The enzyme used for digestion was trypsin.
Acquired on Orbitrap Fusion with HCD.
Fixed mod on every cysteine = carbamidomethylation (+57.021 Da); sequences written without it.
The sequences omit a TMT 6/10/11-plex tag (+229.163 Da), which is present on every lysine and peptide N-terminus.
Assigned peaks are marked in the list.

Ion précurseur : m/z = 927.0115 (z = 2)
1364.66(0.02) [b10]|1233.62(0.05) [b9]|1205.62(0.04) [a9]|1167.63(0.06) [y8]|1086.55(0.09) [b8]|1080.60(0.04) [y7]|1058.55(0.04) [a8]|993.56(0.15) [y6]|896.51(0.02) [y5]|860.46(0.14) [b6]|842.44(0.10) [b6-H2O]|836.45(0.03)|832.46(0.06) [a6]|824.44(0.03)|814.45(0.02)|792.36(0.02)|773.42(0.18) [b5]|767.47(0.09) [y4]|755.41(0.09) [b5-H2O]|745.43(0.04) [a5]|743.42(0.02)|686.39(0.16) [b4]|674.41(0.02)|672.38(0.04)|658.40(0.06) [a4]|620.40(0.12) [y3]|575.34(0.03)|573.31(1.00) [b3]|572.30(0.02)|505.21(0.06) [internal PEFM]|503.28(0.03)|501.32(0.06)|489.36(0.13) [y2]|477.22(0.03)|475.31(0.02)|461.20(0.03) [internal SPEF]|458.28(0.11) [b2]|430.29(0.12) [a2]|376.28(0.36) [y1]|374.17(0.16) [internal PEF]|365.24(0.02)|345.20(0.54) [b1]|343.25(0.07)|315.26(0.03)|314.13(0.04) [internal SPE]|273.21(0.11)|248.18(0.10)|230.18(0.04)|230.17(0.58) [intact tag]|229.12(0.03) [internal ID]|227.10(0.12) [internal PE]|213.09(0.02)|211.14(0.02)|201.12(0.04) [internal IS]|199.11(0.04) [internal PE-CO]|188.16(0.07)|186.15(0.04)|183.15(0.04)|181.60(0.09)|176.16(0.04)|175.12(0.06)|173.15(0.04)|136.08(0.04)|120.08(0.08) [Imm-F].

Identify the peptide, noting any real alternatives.
DIDISSPEFMIK
Assignment confidence: 0.99

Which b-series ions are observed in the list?
b1, b2, b3, b4, b5, b6, b8, b9 and b10.

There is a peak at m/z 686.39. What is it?
You are looking at b4 at m/z 686.39, which corresponds to the first 4 residues (DIDI), charge 1+.